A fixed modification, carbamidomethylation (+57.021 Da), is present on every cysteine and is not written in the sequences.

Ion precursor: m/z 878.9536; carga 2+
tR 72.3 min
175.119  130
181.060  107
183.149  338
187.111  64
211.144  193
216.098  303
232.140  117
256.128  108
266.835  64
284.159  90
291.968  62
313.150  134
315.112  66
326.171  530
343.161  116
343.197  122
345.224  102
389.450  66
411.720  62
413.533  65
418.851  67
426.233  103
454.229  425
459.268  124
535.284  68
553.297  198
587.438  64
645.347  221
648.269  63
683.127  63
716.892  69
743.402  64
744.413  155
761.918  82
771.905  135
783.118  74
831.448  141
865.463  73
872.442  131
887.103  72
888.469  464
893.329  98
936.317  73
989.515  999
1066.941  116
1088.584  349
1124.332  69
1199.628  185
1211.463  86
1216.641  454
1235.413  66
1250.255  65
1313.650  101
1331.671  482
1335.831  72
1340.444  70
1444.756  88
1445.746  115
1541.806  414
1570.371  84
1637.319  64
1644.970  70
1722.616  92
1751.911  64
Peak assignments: y1 +R at 175.119 | y2 +G at 232.140 | y3 +L at 345.224 | y4 +N at 459.268 | y5 +W at 645.347 | y6 +V at 744.413 | y7 +S at 831.448 | y8 +G at 888.469 | y9 +T at 989.515 | y10 +V at 1088.584 | y11 +Q at 1216.641 | y12 +D at 1331.671 | y13 +L at 1444.756 | y14 +P at 1541.806 | b2 +SQ at 216.098 | b3 +P at 313.150 | b4 +L at 426.233 | y12-H2O at 1313.650 | int PL-CO at 183.149 | int PL at 211.144 | int PLD at 326.171 | int DQV at 343.161 | int QPLD at 454.229 | int PLDQV at 553.297
Ranked matches:
* SQPLDQVTGSVWNLGR [0.99]
Error: +1.3 ppm; Matched intensity: 67%; Protein match: Methylmalonyl-CoA epimerase, mitochondrial (MCEE, Q96PE7); Taxon: Homo sapiens

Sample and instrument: The sample analysed here came from Homo sapiens. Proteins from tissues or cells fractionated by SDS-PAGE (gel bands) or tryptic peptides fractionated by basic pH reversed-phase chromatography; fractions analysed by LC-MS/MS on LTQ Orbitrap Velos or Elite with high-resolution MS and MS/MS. Experimental condition: clinical group: histologically normal; time: adult; material: pancreas; extract: basic reversed-phase peptide fractionation; method: basic reversed-phase fractionation, LTQ Orbitrap Elite; fraction: 24. MS2 fragmentation method: HCD.